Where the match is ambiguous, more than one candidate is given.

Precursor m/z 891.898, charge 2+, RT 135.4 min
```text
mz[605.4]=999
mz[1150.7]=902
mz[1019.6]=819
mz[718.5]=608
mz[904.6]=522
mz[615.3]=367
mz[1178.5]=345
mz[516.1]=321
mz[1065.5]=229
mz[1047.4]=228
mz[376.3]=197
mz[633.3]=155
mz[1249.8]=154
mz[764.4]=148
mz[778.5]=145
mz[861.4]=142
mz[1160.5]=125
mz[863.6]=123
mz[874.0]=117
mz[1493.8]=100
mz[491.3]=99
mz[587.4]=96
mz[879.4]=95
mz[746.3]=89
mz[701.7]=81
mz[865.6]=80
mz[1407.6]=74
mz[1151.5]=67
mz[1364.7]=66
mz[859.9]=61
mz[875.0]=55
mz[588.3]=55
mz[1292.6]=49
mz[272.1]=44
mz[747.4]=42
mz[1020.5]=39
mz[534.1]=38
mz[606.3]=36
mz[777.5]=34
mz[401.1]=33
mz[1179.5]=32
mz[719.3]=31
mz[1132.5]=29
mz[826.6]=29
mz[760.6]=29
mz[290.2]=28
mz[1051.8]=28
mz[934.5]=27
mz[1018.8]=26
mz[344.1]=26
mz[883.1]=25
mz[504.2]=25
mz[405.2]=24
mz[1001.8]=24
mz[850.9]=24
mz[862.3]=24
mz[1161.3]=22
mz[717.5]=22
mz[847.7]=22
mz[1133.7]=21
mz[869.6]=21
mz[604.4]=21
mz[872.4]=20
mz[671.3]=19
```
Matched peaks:
b2-H2O	272.1
b2	290.2
y1	376.3
b3-H2O	401.1
y2	491.3
b4-H2O	516.1
b4	534.1
y3-H2O	587.4
y3	605.4
y3+i	606.3
b5-H2O	615.3
b5	633.3
y4	718.5
b6-H2O	746.3
b6	764.4
b7-H2O	861.4
b7-H2O+i	862.3
b7	879.4
precursor-H2O^2	883.1
y5	904.6
y6-H2O	1001.8
y6	1019.6
y6+i	1020.5
b8-H2O	1047.4
b8	1065.5
y7	1150.7
y7+i	1151.5
b9-H2O	1160.5
b9	1178.5
b9+i	1179.5
y8	1249.8
b10	1292.6
y9	1364.7
b11	1407.6
y10	1493.8
Candidates, best first:
1) EC(+57.02)EDVMDWINDK(+229.16) (99%)
Chemical formula: C72[13C]4H116N17[15N]O27S2
Calculated mass: 1781.7803 Da
Matched intensity: 85%
Backbone bonds with an ion: 10 of 11
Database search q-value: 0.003
Protein: Spectrin alpha chain, non-erythrocytic 1 (SPTAN1, Q13813)
Residues: 157-168
Protein's organism: Homo sapiens
Residues the ladder does not order: E1-C2

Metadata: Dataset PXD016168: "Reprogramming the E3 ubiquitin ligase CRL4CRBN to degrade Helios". The sample was prepared from Homo sapiens. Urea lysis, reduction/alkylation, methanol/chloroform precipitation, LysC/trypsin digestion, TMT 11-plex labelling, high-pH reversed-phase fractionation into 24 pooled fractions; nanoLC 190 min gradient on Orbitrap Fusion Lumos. The sample was digested using trypsin. Acquisition details: instrument Orbitrap Fusion Lumos, fragmentation CID. MS2 resolution: low (0.5 m/z tolerance).